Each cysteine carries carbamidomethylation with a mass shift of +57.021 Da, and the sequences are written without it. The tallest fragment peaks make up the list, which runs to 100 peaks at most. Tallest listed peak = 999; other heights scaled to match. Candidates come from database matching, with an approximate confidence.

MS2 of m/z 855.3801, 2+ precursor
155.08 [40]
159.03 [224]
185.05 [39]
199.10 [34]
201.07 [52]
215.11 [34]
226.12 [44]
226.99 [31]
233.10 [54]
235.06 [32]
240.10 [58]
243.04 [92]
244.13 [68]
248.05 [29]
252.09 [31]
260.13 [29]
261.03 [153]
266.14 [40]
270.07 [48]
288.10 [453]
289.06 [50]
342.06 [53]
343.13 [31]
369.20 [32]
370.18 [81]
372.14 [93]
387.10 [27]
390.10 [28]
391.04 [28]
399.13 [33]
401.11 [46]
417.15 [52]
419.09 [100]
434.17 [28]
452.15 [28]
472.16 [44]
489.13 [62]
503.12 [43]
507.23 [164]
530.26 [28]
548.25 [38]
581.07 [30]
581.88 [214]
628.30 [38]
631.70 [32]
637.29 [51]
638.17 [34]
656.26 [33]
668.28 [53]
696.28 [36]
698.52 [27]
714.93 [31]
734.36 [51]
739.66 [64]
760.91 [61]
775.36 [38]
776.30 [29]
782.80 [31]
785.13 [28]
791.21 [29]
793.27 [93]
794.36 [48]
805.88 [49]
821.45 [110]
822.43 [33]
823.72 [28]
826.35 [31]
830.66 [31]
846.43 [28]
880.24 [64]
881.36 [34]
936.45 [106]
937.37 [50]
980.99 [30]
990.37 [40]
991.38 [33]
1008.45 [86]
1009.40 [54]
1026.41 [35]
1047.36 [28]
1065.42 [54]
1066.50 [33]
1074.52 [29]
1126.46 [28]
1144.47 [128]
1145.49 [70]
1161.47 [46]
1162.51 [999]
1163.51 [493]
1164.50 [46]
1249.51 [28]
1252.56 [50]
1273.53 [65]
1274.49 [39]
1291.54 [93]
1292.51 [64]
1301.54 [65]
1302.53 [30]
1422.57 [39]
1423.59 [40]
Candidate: SAEMEPEDSGGIHSQK(+8.01) - 99%
Mods: a heavy SILAC label on K16
Molecular formula: C62[13C]6H108N18[15N]2O29S
Theoretical neutral mass: 1708.7454 Da
Cleavages seen: 11 of 15
From protein: Kinesin heavy chain isoform 5A (KIF5A, Q12840)
Observed mass: 1708.746 Da
Explained peaks:
155.08	y_1+
159.03	b_2+
260.13	a_3+
266.14	y_2-NH3+
270.07	b_3-H2O+
288.10	b_3+
370.18	y_3+
391.04	a_4+
401.11	b_4-H2O+
419.09	b_4+
507.23	y_4+
548.25	b_5+
581.88	y_11++
734.36	y_7+
821.45	y_8+
822.43	y_8+ M+1
936.45	y_9+
937.37	y_9+ M+1
1047.36	y_10-H2O+
1065.42	y_10+
1066.50	y_10+ M+1
1144.47	y_11-H2O+
1162.51	y_11+
1163.51	y_11+ M+1
1273.53	y_12-H2O+
1291.54	y_12+
1292.51	y_12+ M+1
1422.57	y_13+
1423.59	y_13+ M+1

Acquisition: The sample was sourced from Homo sapiens. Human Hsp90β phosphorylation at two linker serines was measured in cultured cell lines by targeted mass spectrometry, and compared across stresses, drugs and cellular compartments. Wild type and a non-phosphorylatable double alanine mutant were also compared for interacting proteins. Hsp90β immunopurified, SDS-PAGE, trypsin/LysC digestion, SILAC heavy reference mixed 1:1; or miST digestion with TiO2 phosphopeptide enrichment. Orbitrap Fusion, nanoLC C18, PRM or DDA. Data acquired on Orbitrap Fusion. Fragment masses are of low resolution, good to about 0.5 m/z.